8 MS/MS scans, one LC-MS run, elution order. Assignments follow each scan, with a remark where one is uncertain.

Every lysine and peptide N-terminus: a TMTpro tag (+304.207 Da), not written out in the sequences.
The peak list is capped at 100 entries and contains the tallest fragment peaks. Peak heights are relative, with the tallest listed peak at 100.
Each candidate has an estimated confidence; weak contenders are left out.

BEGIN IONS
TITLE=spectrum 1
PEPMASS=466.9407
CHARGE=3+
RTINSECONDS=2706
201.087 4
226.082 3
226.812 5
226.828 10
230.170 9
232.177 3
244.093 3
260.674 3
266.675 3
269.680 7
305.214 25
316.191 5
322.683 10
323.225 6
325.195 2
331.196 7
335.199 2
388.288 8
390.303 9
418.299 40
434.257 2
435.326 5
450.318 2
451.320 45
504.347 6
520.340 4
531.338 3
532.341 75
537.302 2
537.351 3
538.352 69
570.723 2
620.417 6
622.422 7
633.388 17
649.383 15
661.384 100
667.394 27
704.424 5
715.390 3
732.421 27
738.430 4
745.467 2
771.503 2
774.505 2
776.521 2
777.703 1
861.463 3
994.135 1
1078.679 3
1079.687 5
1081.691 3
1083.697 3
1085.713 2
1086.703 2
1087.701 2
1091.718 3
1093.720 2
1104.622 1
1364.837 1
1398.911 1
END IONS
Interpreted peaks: 451.320 -> y1 +K | 538.352 -> y2 +S | 269.680 -> y2++ | 667.394 -> y3 +E | 738.430 -> y4 +A | 418.299 -> b1 +L | 532.341 -> b2 +N | 661.384 -> b3 +E | 732.421 -> b4 +A | 861.463 -> b5 +E | 520.340 -> y2-H2O | 260.674 -> y2-H2O++ | 649.383 -> y3-H2O | 325.195 -> y3-H2O++ | 715.390 -> b4-NH3 | 390.303 -> a1 | 504.347 -> a2 | 633.388 -> a3 | 704.424 -> a4 | 201.087 -> internal-EA | 226.082 -> internal-NE-H2O | 244.093 -> internal-NE | 305.214 -> intact tag
Peptide call: LNEAESK
Probability: 90%
Elemental formula: C48[13C]14H105N11[15N]4O20 | Cleavages seen: 6 of 6 | Residues whose order the peaks leave open: none

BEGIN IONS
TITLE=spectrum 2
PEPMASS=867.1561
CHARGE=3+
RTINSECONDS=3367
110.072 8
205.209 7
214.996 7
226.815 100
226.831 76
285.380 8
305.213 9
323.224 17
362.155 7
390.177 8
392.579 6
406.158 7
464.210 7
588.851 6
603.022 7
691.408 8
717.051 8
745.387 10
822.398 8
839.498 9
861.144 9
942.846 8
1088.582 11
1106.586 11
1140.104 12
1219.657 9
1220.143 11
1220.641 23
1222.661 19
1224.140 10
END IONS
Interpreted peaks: none
Peptide call: unassigned

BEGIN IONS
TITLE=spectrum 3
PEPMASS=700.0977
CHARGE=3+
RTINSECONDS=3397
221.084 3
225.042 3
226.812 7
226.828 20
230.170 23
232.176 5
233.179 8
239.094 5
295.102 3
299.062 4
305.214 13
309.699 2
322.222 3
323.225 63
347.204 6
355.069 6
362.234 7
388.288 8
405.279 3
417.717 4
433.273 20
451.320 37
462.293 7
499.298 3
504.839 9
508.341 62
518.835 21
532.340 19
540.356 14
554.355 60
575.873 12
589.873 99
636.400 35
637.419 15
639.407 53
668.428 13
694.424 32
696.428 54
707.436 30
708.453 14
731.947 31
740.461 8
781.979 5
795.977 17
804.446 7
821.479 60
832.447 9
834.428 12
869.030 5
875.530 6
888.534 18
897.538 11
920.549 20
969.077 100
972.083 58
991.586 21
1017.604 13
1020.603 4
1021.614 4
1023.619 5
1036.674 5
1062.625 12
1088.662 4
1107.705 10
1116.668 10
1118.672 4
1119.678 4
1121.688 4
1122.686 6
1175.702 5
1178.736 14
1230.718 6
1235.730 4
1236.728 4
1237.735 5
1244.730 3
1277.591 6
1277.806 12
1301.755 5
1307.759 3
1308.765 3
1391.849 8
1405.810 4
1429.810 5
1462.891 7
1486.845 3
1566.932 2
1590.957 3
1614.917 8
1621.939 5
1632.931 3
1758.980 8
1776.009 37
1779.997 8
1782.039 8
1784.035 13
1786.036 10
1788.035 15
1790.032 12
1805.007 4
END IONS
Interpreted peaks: 451.320 -> y1 +K | 636.400 -> y3 +AN | 707.436 -> y4 +A | 821.479 -> y5 +N | 1277.806 -> b6 | 639.407 -> b6++ | 1391.849 -> b7 +N | 696.428 -> b7++ | 1462.891 -> b8 +A | 731.947 -> b8++ | 804.446 -> y5-NH3 | 694.424 -> precursor-NH3+++ | 305.214 -> intact tag
Peptide call: DLIAKQNAANK
Probability: 35%

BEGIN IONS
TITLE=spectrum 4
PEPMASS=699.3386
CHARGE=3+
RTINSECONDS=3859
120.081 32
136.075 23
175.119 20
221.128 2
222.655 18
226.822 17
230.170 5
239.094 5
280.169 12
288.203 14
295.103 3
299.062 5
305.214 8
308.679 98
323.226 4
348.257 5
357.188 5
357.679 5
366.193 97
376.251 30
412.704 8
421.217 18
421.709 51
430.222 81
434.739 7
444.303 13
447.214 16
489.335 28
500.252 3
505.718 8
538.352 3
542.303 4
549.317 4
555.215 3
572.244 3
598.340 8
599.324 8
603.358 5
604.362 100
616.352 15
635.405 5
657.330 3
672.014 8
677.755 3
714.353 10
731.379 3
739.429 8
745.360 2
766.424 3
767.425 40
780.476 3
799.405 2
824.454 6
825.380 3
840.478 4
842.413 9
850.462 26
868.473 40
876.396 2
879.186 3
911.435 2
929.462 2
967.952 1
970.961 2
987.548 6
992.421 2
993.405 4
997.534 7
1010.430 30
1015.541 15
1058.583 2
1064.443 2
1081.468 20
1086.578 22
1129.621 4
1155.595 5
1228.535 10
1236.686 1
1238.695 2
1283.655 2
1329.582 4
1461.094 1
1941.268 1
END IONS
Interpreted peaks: none
Peptide call: not identified

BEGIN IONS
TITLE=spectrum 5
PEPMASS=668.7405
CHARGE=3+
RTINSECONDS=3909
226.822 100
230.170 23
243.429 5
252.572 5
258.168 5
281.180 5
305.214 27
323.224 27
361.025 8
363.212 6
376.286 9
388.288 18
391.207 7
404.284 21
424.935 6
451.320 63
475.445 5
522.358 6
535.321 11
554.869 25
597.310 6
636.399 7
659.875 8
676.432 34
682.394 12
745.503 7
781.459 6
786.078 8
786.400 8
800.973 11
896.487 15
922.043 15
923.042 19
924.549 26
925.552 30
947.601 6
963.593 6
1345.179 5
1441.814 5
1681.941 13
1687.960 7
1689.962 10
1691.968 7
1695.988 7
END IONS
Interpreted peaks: 451.320 -> y1 +K | 676.432 -> y3 +PQ | 554.869 -> y4++ +K | 800.973 -> y8++ | 404.284 -> b1 +V | 535.321 -> b2 +M | 682.394 -> b3 +F | 781.459 -> b4 +V | 896.487 -> b5 +D | 376.286 -> a1 | 305.214 -> intact tag
Peptide call: VMFVDKPQK
Probability: 95%
Elemental formula: C74[13C]21H157N15[15N]6O22S | Cleavages seen: 7 of 8 | Residues whose order the peaks leave open: P7-Q8

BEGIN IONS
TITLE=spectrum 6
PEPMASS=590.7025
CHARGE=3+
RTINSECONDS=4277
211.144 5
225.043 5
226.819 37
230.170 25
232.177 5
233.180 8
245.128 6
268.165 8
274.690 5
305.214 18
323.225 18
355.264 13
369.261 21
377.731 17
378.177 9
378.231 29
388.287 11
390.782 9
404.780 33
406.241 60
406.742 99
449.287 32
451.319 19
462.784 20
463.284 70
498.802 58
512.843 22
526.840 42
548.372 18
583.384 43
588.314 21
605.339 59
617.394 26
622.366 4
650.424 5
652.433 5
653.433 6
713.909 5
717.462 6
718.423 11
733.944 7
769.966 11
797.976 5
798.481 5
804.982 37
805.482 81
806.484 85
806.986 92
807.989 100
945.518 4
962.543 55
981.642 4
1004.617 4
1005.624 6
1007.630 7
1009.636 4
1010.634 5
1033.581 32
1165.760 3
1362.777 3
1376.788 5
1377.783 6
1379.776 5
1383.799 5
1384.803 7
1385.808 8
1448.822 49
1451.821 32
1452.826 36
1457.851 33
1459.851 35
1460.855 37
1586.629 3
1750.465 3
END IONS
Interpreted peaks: 605.339 -> y5 | 718.423 -> y6 +I | 962.543 -> y8 +PF | 1033.581 -> y9 +A | 369.261 -> b1++ +K | 404.780 -> b2++ +A | 526.840 -> b4++ +PF | 1165.760 -> b5 +I | 583.384 -> b5++ | 378.177 -> y3-NH3 | 588.314 -> y5-NH3 | 945.518 -> y8-NH3 | 305.214 -> intact tag
Peptide call: KAPFIPLGYR
Probability: 85%
Elemental formula: C73[13C]14H138N16[15N]4O18 | Cleavages seen: 4 of 9 | Residues whose order the peaks leave open: P3-F4, P6-R10

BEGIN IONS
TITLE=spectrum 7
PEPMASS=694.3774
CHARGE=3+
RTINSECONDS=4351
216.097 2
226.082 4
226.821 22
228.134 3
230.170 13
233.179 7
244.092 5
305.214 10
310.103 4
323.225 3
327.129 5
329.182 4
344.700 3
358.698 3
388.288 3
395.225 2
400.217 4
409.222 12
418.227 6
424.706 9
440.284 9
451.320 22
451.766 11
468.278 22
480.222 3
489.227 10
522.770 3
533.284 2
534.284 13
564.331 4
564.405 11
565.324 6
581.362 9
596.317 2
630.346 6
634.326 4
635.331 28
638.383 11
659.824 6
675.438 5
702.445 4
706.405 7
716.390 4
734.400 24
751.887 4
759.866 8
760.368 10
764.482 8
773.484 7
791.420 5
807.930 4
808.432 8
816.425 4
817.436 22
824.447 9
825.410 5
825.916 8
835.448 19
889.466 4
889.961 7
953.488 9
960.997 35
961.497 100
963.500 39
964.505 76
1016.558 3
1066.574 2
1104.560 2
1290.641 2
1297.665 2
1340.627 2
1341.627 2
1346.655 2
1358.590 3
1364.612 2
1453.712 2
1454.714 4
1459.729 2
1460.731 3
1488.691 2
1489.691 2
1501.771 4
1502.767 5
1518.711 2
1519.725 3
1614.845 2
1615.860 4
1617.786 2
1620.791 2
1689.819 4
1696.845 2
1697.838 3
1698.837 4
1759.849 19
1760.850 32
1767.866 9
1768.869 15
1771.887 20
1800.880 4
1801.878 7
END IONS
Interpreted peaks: none
Peptide call: not identified

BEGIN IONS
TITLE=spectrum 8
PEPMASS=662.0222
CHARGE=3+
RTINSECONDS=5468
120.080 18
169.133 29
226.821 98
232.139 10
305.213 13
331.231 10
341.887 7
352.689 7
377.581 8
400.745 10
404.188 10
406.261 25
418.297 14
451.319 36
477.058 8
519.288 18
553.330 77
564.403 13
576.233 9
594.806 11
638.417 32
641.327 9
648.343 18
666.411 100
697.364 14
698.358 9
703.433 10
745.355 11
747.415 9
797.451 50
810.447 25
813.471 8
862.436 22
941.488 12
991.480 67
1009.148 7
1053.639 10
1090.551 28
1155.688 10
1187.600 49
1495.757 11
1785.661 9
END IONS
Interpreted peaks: none
Peptide call: unknown

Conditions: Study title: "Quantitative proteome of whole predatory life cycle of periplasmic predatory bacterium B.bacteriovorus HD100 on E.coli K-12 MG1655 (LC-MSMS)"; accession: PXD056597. Sample origin: Bdellovibrio bacteriovorus HD100. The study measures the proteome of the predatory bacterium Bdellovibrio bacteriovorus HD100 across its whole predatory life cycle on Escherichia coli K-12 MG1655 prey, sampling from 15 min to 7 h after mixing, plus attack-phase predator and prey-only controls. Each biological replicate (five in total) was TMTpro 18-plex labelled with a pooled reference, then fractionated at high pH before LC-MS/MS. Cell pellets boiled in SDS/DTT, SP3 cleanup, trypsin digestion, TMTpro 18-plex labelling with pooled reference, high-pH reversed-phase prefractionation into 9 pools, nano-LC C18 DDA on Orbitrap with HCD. The sample: strain: HD100 and K-12 MG1655; material: cell pellet; genotype: wild type; medium: Ca/HEPES buffer. Digested with trypsin. Instrument for these spectra: Orbitrap Fusion Lumos.